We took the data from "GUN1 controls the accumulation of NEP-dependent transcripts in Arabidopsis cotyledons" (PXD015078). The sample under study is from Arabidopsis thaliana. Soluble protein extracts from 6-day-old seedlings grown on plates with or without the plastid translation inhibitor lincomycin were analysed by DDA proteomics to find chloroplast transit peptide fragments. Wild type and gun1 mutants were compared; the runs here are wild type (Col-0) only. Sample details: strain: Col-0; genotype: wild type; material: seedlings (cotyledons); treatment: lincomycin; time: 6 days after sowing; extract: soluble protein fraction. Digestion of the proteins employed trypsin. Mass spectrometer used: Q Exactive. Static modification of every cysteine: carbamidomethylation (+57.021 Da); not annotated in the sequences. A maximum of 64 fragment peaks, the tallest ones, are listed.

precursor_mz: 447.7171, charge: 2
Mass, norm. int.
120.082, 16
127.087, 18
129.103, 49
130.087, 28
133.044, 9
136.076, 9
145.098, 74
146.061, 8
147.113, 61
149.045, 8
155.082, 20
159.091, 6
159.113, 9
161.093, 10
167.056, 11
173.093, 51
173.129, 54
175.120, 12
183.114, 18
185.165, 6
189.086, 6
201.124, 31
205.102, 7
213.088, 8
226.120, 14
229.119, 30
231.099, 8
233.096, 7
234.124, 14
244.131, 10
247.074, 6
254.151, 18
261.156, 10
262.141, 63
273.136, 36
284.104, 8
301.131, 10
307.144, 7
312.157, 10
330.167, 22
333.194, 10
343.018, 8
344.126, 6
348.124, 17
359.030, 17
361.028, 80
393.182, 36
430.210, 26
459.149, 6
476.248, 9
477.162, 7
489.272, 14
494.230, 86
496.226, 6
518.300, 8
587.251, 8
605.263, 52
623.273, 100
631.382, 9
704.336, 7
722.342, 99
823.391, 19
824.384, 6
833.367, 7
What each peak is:
y5	623.27
y6	722.34
y4	494.23
a2	145.10
y2	262.14
y1	147.11
TV-CO internal	173.13
y5-H2O	605.26
b2	173.09
y1-H2O	129.10
y3	393.18
TV internal	201.12
VE internal	229.12
y1-NH3	130.09
TVE internal	330.17
b2-H2O	155.08
y7	823.39
TV-H2O internal	183.11
b3-H2O	254.15
TMD internal	348.12
y2-H2O	244.13
TVE-H2O internal	312.16
ET-H2O internal	213.09
ET internal	231.10
TM-CO internal	205.10
TM internal	233.10
y6-H2O	704.34
MD internal	247.07
ID: ATVETMDK
Conf.: confident
Other candidates: n/a
Elemental formula: C36H63N9O15S; Precursor error: +3.6 ppm; Share of listed intensity explained: 69%; Bonds covered: 7 of 7; Precursor neutral mass: 893.420 Da; Order taken from the database: none